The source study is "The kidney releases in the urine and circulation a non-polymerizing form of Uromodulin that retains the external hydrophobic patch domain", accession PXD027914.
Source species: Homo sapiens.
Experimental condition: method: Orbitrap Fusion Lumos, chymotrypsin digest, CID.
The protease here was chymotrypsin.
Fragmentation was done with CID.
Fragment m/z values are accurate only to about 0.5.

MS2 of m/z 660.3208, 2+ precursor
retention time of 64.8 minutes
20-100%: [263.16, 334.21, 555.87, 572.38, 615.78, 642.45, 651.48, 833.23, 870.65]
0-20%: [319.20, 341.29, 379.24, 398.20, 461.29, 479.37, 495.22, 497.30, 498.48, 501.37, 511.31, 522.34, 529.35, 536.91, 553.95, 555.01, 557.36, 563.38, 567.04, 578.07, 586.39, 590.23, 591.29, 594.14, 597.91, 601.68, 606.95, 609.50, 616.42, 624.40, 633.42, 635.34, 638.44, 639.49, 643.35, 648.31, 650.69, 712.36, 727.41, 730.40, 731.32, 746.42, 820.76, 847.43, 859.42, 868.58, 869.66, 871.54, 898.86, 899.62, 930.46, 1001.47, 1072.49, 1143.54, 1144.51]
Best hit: ELTETGVEAAAASA
Chance of being right: 99%
Chemical formula: C54H90N14O24 | Monoisotopic mass: 1318.6252 Da | Precursor error: +1.4 ppm | Intensity explained: 20% | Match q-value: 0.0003 | Source protein: Plasma protease C1 inhibitor (SERPING1, P05155) | Residues: 448-461 | Protein's organism: Homo sapiens | Measured neutral mass: 1318.627 Da | Peptide ends: one end was not made by the enzyme
Annotated peaks:
* 319.20 = y4
* 461.29 = y6
* 590.23 = y7
* 591.29 = y7 M+1
* 651.48 = precursor-H2O++
* 712.36 = b7-H2O
* 730.40 = b7
* 731.32 = b7 M+1
* 746.42 = y9
* 847.43 = y10
* 859.42 = b8
* 930.46 = b9
* 1001.47 = b10
* 1072.49 = b11
* 1143.54 = b12
* 1144.51 = b12 M+1